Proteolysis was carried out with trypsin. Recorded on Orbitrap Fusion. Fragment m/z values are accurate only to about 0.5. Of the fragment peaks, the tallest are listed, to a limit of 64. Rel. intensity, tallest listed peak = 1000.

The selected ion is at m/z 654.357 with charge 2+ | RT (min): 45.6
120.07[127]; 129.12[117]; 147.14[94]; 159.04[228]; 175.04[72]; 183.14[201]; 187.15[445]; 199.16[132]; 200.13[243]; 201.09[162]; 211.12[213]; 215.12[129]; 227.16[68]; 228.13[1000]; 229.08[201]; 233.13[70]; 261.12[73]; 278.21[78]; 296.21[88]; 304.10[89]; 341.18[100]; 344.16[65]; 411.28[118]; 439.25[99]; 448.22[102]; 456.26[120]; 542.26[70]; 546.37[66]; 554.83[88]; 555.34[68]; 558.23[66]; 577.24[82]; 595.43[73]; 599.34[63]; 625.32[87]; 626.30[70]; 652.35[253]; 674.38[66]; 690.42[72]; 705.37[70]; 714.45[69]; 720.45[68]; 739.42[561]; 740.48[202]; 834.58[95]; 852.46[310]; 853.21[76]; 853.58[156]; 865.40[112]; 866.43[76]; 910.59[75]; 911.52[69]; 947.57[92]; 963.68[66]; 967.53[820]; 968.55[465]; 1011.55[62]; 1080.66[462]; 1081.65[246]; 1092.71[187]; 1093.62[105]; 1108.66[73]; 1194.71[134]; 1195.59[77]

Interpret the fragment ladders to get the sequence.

The precursor, m/z 654.357 with charge state 2+, has neutral mass 1306.699 Da.

y series read C-terminus first; origin at water plus a proton (19.018):
y1 147.14: +128.12 = K/Q
y2 278.21: +131.07 = M
y4 448.22: +170.01 = perhaps A + V, or G + L/I (order unknown)
y5 595.43: +147.21 = F
y6 652.35: +56.92 = G
y7 739.42: +87.07 = S
y8 852.46: +113.04 = L/I
y9 967.53: +115.07 = D
y10 1080.66: +113.13 = L/I
y11 1194.71: +114.05 = N
Going from the last y ion to the whole peptide (MH+): 113.00 = L/I

Start at 1.007 (a proton) and follow the b series from the N-terminus:
b2 228.13: +227.12 = perhaps A + R, or K/Q + V, or L/I + N (order unknown)
b3 341.18: +113.05 = L/I
b4 456.26: +115.08 = D

From these steps alone: LNLDLSGF{170.01}M(K/Q). Leu and Ile weigh the same, so both are written L.

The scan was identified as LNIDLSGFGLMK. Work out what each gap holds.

Gap 170.01 -> GL (170.106)
Whole peptide: calculated 1306.696 Da, measured 1306.699.

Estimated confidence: 0.99
Matched peaks: 147.14 is y1 | 278.21 is y2 | 448.22 is y4 | 595.43 is y5 | 652.35 is y6 | 739.42 is y7 | 852.46 is y8 | 967.53 is y9 | 1080.66 is y10 | 1194.71 is y11 | 228.13 is b2 | 341.18 is b3 | 456.26 is b4 | 129.12 is y1-H2O | 261.12 is y2-NH3 | 577.24 is y5-H2O | 211.12 is b2-NH3 | 439.25 is b4-NH3 | 200.13 is a2 | 120.07 is F immonium | 740.48 is y7 M+1 | 968.55 is y9 M+1 | 1081.65 is y10 M+1 | 1195.59 is y11 M+1